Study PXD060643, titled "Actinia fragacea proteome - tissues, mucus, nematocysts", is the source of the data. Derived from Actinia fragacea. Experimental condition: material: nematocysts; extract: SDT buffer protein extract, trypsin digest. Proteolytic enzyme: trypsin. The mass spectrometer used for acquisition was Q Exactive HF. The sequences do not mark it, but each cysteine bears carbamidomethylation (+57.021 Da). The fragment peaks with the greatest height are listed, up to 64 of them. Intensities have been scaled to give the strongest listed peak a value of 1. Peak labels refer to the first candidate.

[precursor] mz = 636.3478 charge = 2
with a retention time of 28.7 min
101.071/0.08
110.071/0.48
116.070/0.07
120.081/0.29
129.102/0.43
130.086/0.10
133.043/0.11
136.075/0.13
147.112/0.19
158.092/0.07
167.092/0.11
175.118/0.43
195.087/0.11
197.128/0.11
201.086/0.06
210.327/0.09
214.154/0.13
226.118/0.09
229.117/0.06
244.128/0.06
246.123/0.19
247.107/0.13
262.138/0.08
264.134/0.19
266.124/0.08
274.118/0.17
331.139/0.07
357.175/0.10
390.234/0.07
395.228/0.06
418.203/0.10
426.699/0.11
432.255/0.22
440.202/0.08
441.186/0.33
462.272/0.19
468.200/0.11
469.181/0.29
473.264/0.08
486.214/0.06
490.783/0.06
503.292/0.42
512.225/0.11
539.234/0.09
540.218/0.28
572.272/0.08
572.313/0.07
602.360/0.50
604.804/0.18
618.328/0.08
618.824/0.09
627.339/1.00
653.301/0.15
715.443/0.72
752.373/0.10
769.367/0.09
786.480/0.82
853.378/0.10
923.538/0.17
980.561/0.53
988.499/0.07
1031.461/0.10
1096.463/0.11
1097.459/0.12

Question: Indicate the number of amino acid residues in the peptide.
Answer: It contains 12 residues.

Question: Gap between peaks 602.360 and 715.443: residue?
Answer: The spacing comes out at 113.083. That corresponds to leucine or isoleucine (L/I), residue mass 113.084.

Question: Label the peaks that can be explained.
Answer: 175.118 y1 +R; 432.255 y4 +GIS; 503.292 y5 +A; 602.360 y6 +V; 715.443 y7 +L; 786.480 y8 +A; 923.538 y9 +H; 462.272 y9²⁺; 980.561 y10 +G; 490.783 y10²⁺; 572.313 y11²⁺ +Y; 158.092 y1-NH3; 274.118 b2-H2O; 331.139 b3-H2O; 468.200 b4-H2O; 469.181 b4-NH3; 539.234 b5-H2O; 540.218 b5-NH3; 653.301 b6-NH3; 752.373 b7-NH3; 101.071 a1; 264.134 a2; 627.339 p-H2O²⁺; 167.092 int(GH-CO); 195.087 int(GH); 266.124 int(GHA); 110.071 imm(H); 136.075 imm(Y)

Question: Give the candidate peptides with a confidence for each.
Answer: QYGHALVAGISR
Posterior probability: 99%
Other possibilities: none in contention

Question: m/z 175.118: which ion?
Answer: For m/z 175.118, the assignment is y1: the last residue (R), charge 1+.